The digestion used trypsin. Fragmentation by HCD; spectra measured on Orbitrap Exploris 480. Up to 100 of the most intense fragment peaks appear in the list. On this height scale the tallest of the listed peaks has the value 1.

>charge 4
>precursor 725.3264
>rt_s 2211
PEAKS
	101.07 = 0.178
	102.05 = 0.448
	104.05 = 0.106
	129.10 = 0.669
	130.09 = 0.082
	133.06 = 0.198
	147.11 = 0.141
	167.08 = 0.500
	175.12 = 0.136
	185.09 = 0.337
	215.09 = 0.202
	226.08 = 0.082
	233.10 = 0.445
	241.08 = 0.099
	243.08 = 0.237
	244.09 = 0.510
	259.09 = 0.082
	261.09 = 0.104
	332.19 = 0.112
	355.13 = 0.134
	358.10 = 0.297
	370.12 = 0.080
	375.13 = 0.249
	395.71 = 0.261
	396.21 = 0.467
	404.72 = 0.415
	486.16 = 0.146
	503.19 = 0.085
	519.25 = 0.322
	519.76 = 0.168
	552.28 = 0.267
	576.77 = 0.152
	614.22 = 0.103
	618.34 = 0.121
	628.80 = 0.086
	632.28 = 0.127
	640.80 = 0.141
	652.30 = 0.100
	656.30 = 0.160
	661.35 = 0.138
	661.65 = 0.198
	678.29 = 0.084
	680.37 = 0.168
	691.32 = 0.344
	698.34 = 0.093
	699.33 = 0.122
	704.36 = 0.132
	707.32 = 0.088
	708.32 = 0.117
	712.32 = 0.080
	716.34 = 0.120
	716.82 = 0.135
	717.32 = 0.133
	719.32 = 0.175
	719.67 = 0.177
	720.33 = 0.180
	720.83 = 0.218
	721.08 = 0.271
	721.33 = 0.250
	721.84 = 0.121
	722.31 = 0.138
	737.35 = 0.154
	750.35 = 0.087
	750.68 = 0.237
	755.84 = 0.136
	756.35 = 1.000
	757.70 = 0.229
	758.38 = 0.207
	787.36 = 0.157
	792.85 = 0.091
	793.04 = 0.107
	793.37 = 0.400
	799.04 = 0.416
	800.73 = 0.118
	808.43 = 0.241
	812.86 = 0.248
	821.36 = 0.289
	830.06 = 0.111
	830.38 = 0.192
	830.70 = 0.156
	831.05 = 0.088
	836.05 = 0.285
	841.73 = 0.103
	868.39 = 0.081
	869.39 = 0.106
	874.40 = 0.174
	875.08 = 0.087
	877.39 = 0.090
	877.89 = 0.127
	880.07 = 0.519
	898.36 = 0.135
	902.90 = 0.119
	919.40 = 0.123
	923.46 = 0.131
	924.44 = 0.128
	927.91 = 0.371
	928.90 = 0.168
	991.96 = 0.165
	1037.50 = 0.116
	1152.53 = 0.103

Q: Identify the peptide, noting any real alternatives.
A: EMDQQGNLKTENETQDNDQKGYGGAK
P(correct): 99%

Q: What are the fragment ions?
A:
756.35,y21(3+)
129.10,y1-18
880.07,y24(3+)
244.09,int DQ
396.21,y8-17(2+)
102.05,a1
233.10,a2
799.04,y22(3+)
404.72,y8(2+)
927.91,y17(2+)
691.32,y13(2+)
519.25,y10(2+)
358.10,b3-18
721.08,parent-17(4+)
552.28,y6
721.33,parent-17(4+) isotope
375.13,int MDQ
812.86,y15(2+)
808.43,y8
243.08,b2-18
720.83,parent-18(4+)
661.65,y18(3+)
101.07,immonium Q
680.37,y7
991.96,y18(2+)
737.35,y20(3+)
576.77,y11(2+)
486.16,b4-18
147.11,y1
640.80,y12(2+)
755.84,y14(2+)
898.36,b8-18
923.46,y9
877.89,y16(2+) isotope
632.28,y12-17(2+)
919.40,y17-17(2+)
699.33,y19(3+)
1037.50,y10
332.19,y4
104.05,immonium M
261.09,b2
614.22,b5-18
841.73,y23(3+)
1152.53,y11
877.39,y16(2+)
503.19,int MDQQ
130.09,y1-17